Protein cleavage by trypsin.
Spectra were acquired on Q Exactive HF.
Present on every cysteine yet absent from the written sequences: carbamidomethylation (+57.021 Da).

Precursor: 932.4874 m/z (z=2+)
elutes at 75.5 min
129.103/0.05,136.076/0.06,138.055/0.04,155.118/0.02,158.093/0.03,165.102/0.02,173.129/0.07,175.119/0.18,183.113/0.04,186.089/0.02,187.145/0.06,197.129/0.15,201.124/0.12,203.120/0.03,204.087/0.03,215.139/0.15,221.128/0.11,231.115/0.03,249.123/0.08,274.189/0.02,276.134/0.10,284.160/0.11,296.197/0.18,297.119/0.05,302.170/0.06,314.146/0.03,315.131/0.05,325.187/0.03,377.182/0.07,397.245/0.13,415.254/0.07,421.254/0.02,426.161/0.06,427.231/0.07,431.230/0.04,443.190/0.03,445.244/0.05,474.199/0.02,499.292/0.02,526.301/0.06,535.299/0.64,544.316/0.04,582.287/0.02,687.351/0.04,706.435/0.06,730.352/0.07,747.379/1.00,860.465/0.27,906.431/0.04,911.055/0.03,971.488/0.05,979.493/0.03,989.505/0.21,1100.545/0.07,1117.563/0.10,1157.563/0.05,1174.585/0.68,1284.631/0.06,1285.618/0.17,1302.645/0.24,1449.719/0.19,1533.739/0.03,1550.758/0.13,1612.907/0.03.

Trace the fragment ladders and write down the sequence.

A precursor at m/z 932.4874 with charge 2+ means a neutral mass of 1862.960 Da.

y ladder as read from the C-terminus, with water plus a proton (19.018) as the base:
y1 175.119: +156.101 = R
y2 274.189: +99.070 = V
y3 421.254: +147.065 = F
y(n) 535.299: +114.045 = possibly N, or G + G
y(n) 747.379: +212.080 = a gap, perhaps D + P
y(n) 860.465: +113.086 = L/I
y(n) 989.505: +129.040 = E
y(n) 1117.563: +128.058 = Q
y(n) 1174.585: +57.022 = G
y(n) 1302.645: +128.060 = Q
y(n) 1449.719: +147.074 = F
y(n) 1550.758: +101.039 = T
From the last y ion up to MH+: 313.21 = an open gap

The b ladder begins at 1.007 (a proton) and is read from the N-terminus:
b2 215.139: +214.132 = a gap, perhaps L/I + T
b4 415.254: +200.115 = a gap, perhaps L/I + S, or T + V

Given the precursor mass, the b ion at 215.139 and the y ion at 1550.758 break bonds that are 99.08 apart: V

Result: [214.132]VTFQGQEL[212.080][114.045]FVR, incomplete where a mass is shown. L = Leu or Ile.

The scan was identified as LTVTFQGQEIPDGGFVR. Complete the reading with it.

214.132 = LT (calculated 214.132)
212.080 = PD (calculated 212.080)
114.045 = GG (calculated 114.043)
Whole peptide: calculated 1862.953 Da, measured 1862.960.

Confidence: very strong
Ions assigned: 747.379 [y7] | 1174.585 [y11] | 535.299 [y5] | 860.465 [y8] | 1302.645 [y12] | 989.505 [y9] | 1449.719 [y13] | 175.119 [y1] | 296.197 [b3-H2O] | 1285.618 [y12-NH3] | 197.129 [b2-H2O] | 215.139 [b2] | 1550.758 [y14] | 397.245 [b4-H2O] | 201.124 [internal TV] | 221.128 [internal TF-CO] | 284.160 [internal TVT-H2O] | 276.134 [internal FQ] | 1117.563 [y10] | 249.123 [internal TF] | 377.182 [internal TFQ] | 173.129 [internal TV-CO] | 415.254 [b4] | 730.352 [y7-NH3] | 1284.631 [y12-H2O] | 302.170 [internal TVT] | 187.145 [a2] | 971.488 [y9-H2O] | 315.131 [internal GQE] | 1157.563 [y11-NH3] | 297.119 [internal GQE-H2O] | 544.316 [b5-H2O] | 183.113 [internal TV-H2O] | 443.190 [internal QGQE] | 231.115 [internal TF-H2O] | 314.146 [internal QGQ] | 158.093 [y1-NH3] | 1533.739 [y14-NH3] | 186.089 [internal QG] | 474.199 [internal PDGGF] | 421.254 [y3] | 274.189 [y2]